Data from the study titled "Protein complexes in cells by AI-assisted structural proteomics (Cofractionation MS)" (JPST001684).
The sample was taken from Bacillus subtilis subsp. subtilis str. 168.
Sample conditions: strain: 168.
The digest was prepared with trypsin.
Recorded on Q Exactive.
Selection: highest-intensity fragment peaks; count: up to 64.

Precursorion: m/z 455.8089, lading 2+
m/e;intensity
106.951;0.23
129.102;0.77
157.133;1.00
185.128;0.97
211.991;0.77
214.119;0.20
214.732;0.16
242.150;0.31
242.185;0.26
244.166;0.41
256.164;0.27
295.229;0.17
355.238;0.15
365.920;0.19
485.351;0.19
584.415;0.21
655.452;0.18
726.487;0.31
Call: LAAAVLKPK [secure]
PTMs: none
Precursor error: +2.3 ppm
Backbone bonds with an ion: 5 of 8
Measured neutral mass: 909.603 Da
Peak labels:
- 129.10: y1-18
- 157.13: a2
- 185.13: b2
- 214.12: int. AAA
- 242.15: int. AAV
- 242.19: int. LK
- 244.17: y2
- 256.16: b3
- 355.24: y3-17
- 485.35: y4
- 584.42: y5
- 655.45: y6
- 726.49: y7